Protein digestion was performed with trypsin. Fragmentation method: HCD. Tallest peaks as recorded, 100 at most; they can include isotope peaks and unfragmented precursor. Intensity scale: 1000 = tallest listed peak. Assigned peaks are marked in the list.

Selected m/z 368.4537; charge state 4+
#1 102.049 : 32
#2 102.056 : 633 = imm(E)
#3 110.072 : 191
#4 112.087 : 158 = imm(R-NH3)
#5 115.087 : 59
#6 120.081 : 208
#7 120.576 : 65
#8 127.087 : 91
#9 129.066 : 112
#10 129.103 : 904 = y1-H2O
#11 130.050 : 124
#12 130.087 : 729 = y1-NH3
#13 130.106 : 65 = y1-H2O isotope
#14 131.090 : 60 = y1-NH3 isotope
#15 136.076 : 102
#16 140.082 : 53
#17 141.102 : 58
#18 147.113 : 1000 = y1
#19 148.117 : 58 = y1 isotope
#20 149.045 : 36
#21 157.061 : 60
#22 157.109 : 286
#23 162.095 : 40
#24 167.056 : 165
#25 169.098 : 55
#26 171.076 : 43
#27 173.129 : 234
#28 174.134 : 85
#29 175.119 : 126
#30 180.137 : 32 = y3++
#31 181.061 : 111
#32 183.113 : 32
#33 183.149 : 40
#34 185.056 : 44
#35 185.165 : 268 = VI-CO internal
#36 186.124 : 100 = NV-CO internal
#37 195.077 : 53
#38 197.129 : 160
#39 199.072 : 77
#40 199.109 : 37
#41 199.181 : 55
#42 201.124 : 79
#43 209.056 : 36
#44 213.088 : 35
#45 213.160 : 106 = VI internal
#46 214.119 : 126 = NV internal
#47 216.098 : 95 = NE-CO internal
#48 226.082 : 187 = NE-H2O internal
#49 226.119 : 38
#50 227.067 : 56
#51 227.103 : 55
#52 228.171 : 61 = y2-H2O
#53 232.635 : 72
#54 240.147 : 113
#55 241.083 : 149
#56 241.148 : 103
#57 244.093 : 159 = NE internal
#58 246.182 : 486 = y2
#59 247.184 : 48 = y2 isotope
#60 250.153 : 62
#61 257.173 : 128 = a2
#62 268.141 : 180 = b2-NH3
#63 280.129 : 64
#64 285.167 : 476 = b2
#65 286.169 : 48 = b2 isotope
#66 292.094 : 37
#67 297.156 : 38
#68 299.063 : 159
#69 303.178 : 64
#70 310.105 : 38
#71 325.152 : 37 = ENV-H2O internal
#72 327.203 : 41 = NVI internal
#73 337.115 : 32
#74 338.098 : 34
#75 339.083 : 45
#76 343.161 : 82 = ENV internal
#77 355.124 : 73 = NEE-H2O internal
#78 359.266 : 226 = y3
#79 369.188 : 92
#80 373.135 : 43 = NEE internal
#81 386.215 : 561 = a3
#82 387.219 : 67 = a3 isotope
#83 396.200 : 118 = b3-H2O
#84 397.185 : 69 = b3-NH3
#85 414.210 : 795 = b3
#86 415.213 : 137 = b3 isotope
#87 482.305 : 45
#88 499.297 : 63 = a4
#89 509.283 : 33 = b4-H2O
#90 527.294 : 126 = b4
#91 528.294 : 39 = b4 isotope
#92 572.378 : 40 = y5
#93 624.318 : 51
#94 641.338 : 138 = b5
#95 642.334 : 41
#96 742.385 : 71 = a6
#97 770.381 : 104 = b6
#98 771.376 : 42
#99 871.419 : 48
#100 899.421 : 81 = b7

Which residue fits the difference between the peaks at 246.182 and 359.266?
Gap 113.084: leucine or isoleucine (L/I), residue mass 113.084.

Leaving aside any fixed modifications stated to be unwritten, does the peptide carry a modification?
Nope.

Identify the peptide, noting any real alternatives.
RQEINEENVIVK
Conf.: confident

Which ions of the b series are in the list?
b2, b3, b4, b5, b6 and b7.

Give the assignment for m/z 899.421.
That peak, m/z 899.421, is b7: the first 7 residues (RQEINEE), charge 1+.

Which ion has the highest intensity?
m/z 147.113 is y1: the last residue (K), charge 1+.